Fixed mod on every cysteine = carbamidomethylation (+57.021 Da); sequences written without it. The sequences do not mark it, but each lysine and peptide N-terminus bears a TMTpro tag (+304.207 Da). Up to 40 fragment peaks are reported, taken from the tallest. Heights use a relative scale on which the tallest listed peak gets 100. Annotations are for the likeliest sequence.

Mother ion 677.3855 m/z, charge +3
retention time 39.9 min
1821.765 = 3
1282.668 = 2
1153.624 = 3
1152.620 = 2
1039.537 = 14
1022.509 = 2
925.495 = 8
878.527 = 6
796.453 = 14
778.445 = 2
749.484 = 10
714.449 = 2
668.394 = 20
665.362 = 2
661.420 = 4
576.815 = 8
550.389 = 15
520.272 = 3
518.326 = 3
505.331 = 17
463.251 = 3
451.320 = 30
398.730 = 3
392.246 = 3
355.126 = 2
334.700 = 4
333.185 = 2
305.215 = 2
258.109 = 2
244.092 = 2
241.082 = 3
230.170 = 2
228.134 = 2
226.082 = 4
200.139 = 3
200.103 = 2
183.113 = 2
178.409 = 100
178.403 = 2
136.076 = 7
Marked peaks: 136.076 (Y immonium) | 200.103 (internal AQ) | 200.139 (internal NL-CO) | 226.082 (internal EN-H2O) | 228.134 (internal NL) | 244.092 (internal EN) | 258.109 (internal QE) | 305.215 (intact tag) | 392.246 (b1) | 451.320 (y1) | 505.331 (b2) | 550.389 (y2) | 661.420 (y3-NH3) | 668.394 (b3) | 749.484 (y4) | 778.445 (b4-H2O) | 796.453 (b4) | 878.527 (y5) | 925.495 (b5) | 1022.509 (b6-NH3) | 1039.537 (b6) | 1152.620 (b7) | 1153.624 (b7 13C)
Hits:
1. SLYQENLEAQVK, probability 99%
PTMs: only the fixed ones
Matched intensity: 54%
Backbone bonds with an ion: 10 of 11
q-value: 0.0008
Protein's organism: Homo sapiens
Order taken from the database: A9-Q10

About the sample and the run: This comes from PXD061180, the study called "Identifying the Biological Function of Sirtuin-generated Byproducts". This one is from Homo sapiens. Recorded for this sample: strain: HCT116; material: cell lysate; extract: soluble fraction after 48-58 °C heat gradient; multiplexed treatments: water control, O-acetyl-ADP-ribose, ADP-ribose, nicotinamide, NAD, AMP (1 mM each). The sample was digested using trypsin. The peptide ions were fragmented by HCD; the mass spectrometer was Orbitrap Fusion Lumos.